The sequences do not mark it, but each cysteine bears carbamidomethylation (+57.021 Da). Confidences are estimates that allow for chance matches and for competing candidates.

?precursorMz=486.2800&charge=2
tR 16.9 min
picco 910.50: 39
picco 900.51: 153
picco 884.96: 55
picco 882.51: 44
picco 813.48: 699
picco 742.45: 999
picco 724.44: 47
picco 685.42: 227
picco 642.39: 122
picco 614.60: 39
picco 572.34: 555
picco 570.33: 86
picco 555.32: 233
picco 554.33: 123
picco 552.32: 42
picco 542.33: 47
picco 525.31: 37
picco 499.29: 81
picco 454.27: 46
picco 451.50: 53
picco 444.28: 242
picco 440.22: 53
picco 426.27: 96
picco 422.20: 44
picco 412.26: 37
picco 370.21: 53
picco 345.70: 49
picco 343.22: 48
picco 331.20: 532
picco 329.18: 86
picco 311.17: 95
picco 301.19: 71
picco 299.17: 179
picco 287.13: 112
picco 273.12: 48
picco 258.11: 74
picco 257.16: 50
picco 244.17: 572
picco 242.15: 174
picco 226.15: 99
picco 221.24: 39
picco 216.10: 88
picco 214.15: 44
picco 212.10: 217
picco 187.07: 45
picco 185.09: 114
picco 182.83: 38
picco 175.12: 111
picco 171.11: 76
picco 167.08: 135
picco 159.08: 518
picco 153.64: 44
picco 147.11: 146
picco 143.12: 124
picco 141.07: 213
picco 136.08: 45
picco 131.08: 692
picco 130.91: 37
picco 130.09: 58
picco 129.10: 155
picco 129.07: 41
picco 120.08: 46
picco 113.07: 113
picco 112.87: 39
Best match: ASAGIQLSPK
ID confidence: firm, 99%
Chemical formula: C42H74N12O14 | Mass error: +0.7 ppm | Cleavages seen: 9 of 9 | Measured neutral mass: 970.545 Da
Ion assignments:
m/z 147.11: y1
m/z 244.17: y2
m/z 331.20: y3
m/z 444.28: y4
m/z 572.34: y5
m/z 685.42: y6
m/z 742.45: y7
m/z 813.48: y8
m/z 900.51: y9
m/z 159.08: b2
m/z 287.13: b4
m/z 129.10: y1-H2O
m/z 130.09: y1-NH3
m/z 226.15: y2-H2O
m/z 426.27: y4-H2O
m/z 554.33: y5-H2O
m/z 555.32: y5-NH3
m/z 724.44: y7-H2O
m/z 882.51: y9-H2O
m/z 141.07: b2-H2O
m/z 212.10: b3-H2O
m/z 131.08: a2
m/z 129.07: int AG
m/z 143.12: int GI-CO
m/z 167.08: int SP-H2O
m/z 171.11: int GI
m/z 185.09: int SP
m/z 214.15: int IQ-CO
m/z 216.10: int SAG
m/z 242.15: int IQ
m/z 299.17: int GIQ
m/z 311.17: int QLS-H2O
m/z 329.18: int QLS
m/z 370.21: int AGIQ
m/z 412.26: int GIQL

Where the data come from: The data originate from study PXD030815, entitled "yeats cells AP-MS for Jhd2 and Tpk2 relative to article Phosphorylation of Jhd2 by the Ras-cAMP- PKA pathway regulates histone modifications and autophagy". The sample under study is from Saccharomyces cerevisiae. Experimental condition: material: affinity-purified protein complexes from cell lysate; medium: YPD rich medium; time: grown to OD600 1.0; extract: anti-FLAG or IgG bead affinity purification, on-bead trypsin digest. Enzyme: trypsin. Acquired on Q Exactive HF with HCD.